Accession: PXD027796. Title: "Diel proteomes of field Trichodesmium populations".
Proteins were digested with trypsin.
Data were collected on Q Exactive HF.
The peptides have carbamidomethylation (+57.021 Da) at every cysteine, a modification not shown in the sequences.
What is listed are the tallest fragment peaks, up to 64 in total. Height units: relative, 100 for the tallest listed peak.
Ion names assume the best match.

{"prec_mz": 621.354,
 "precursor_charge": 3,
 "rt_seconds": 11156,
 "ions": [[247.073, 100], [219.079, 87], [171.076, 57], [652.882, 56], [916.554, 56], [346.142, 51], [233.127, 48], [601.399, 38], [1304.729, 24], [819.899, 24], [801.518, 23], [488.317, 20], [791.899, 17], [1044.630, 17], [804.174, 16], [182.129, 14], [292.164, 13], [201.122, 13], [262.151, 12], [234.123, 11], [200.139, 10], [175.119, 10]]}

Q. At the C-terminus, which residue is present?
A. The residue is arginine (R).

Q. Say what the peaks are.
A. 175.119: y1; 201.122: int. SL; 219.079: a2; 247.073: b2; 262.151: y2; 292.164: int. YK; 346.142: b3; 488.317: y4; 601.399: y5; 652.882: y11^2; 801.518: y7; 916.554: y8; 1044.630: y9

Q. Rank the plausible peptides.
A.
1. DMVVIPYKDSLLLLSR: firm

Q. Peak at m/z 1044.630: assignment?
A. m/z 1044.630 = y9; the last 9 residues (KDSLLLLSR), charge 1+.

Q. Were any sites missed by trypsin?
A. Uncut after K8; total 1.

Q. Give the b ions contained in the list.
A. b2 and b3.